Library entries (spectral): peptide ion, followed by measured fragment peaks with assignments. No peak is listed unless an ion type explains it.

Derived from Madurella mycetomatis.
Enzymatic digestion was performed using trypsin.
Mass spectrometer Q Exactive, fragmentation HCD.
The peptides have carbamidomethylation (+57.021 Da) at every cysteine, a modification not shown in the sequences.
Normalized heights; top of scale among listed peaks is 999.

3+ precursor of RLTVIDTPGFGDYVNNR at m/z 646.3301
155.0813 : 254 (internal PG)
171.1128 : 78 (internal TP-CO)
175.1187 : 235 (y1)
185.1641 : 123 (internal VI-CO)
199.1072 : 92 (internal TP)
201.1220 : 154 (internal TV)
213.1588 : 117 (internal VI)
229.1179 : 233 (internal ID)
320.1263 : 96 (internal FGD)
371.2397 : 85 (b3)
403.2057 : 118 (y3)
442.3147 : 149 (a4)
470.3093 : 171 (b4)
474.2013 : 93 (internal PGFGD)
502.2730 : 118 (y4)
583.3940 : 158 (b5)
665.3373 : 507 (y5)
698.4171 : 999 (b6)
780.3628 : 140 (y6)
799.4707 : 176 (b7)
837.3850 : 531 (y7)
953.5338 : 241 (b9)
984.4522 : 119 (y8)
1041.4746 : 278 (y9)
1138.5245 : 153 (y10)
Probability: 0.90